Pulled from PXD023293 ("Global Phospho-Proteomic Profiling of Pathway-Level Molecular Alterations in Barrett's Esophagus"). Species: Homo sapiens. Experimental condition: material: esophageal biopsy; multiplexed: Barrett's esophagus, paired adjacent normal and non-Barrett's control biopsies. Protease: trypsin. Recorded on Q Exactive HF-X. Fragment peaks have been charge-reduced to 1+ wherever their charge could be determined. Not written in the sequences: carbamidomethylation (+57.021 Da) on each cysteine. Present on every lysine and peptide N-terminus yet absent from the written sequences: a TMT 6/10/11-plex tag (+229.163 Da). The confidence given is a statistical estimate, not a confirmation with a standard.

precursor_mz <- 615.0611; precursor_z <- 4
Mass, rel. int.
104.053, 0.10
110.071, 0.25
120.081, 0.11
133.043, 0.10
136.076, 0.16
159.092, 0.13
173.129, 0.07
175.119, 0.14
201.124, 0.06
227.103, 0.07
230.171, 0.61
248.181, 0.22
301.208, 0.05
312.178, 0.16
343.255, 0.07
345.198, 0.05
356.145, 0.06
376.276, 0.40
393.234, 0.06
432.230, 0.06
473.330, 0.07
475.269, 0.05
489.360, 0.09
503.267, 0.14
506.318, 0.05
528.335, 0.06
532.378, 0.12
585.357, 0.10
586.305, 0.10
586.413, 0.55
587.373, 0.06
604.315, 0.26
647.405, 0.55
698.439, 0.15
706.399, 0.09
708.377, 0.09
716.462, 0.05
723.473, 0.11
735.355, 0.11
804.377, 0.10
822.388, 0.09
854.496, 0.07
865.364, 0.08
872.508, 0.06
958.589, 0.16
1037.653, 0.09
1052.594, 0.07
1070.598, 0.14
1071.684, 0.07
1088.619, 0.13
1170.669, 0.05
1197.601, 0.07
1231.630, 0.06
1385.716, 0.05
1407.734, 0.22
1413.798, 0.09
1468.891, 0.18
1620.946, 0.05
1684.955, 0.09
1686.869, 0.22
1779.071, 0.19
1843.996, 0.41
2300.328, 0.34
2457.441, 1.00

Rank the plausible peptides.
DSATMSLDPEEEAEHPIK [high]

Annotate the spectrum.
intact tag 230.171
y3 586.413
y1 376.276
b4 604.315
Imm-H 110.071
y10 1407.734
b3 503.267
b5 735.355
y4 723.473
b4-H2O 586.305
b6-H2O 804.377
Imm-M 104.053
b6 822.388
y2 489.360
y7 1052.594
internal-PEE 356.145
b2 432.230
a3 475.269
b1 345.198

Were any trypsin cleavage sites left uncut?
No.

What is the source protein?
Protein-glutamine gamma-glutamyltransferase E (TGM3, Q08188), residues 537 to 554.

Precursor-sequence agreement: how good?
The calculated m/z comes out at 615.0609, for an error of +0.3 ppm.

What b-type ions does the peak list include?
b1, b2, b3, b4, b5 and b6.